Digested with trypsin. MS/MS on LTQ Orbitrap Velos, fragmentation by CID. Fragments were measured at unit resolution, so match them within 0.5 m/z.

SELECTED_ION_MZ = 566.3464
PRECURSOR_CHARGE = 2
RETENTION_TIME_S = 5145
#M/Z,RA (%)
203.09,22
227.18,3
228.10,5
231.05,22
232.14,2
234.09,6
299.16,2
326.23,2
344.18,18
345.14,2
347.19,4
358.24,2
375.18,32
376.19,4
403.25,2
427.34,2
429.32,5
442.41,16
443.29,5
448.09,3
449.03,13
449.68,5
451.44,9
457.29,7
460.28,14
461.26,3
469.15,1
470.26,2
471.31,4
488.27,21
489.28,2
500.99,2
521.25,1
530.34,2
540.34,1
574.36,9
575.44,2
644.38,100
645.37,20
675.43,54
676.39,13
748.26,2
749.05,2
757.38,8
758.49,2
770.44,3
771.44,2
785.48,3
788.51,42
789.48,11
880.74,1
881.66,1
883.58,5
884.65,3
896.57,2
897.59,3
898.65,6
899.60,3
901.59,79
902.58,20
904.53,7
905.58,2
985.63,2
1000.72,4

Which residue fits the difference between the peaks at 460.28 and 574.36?
With a residue mass of 114.04, asparagine (N) matches the gap of 114.08.

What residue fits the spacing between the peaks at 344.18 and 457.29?
Gap: 113.11 | Match: leucine or isoleucine (L/I) | Residue mass: 113.08

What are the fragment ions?
644.38,a6
901.59,y8
675.43,y6
788.51,y7
203.09,a2
231.05,b2
902.58,y8 M+1
344.18,b3
442.41,y8-H2O++ or y4-H2O
460.28,y4
676.39,y6 M+1
789.48,y7 M+1
574.36,y5
451.44,y8++
457.29,b4
898.65,b8
234.09,y2
883.58,y8-H2O
429.32,a4
347.19,y3
1000.72,y9
770.44,y7-H2O
785.48,b7
899.60,b8 M+1
461.26,y4 M+1
500.99,y9++
575.44,y5 M+1
985.63,b9
540.34,b5-H2O

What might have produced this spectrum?
MVILTNILSK
Estimated probability: 0.99